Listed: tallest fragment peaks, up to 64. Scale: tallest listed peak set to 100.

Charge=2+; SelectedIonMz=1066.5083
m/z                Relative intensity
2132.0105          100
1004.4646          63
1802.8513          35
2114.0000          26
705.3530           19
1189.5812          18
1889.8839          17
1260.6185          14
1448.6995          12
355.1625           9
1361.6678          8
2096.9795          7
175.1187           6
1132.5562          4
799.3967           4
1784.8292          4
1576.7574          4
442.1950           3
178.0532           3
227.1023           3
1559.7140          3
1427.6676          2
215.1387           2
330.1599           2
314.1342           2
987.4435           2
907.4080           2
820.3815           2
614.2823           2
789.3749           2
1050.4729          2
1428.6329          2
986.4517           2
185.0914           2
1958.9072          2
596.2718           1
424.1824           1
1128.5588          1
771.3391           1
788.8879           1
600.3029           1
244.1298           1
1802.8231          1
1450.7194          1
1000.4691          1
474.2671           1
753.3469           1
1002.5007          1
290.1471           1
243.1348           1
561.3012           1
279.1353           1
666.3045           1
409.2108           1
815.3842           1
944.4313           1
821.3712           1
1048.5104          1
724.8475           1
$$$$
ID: ELSPEQSTAGKPSDGSSALDR [0.99]
Modifications: none
Chemical formula: C86H142N26O37
Calculated mass: 2131.0029 Da
Error: -0.4 ppm
Intensity explained: 84%
Bond coverage: 16 of 20
Organism: Mus musculus
Residues the ladder does not order: E1-L2, P4-E5, G15-S16, A18-L19
Fragment matches: y1 (175.1187), int SP (185.0914), a2 (215.1387), int PE (227.1023), b2 (243.1348), y2 (290.1471), int SPE (314.1342), int PEQ (355.1625), b4-H2O (409.2108), int SPEQ (442.1950), y4 (474.2671), y5 (561.3012), int PEQSTA (614.2823), b6-H2O (666.3045), y7 (705.3530), y15++ (724.8475), b7-H2O (753.3469), y16++ (788.8879), y8 (820.3815), b17-NH3++ (821.3712), y9 (907.4080), y10-H2O (986.4517), y10-NH3 (987.4435), b10 (1000.4691), y10 (1004.4646), b11 (1128.5588), y11 (1132.5562), y12 (1189.5812), y13 (1260.6185), y14 (1361.6678), b14 (1427.6676), y15 (1448.6995), y16-NH3 (1559.7140), y16 (1576.7574), y18-H2O (1784.8292), y18 (1802.8513), y19 (1889.8839), parent (2132.0105)

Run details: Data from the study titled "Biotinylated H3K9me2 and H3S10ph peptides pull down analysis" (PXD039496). Derived from Mus musculus. Sample details: strain: EGFP-SSC cell line; material: spermatogonial stem cell lysate; time: 48 h differentiation co-culture; extract: biotin-streptavidin peptide pull-down, on-bead digest. Cleaved with trypsin. Data acquired on Orbitrap Fusion Lumos. The software merged each recognised isotope cluster into one peak at charge 1.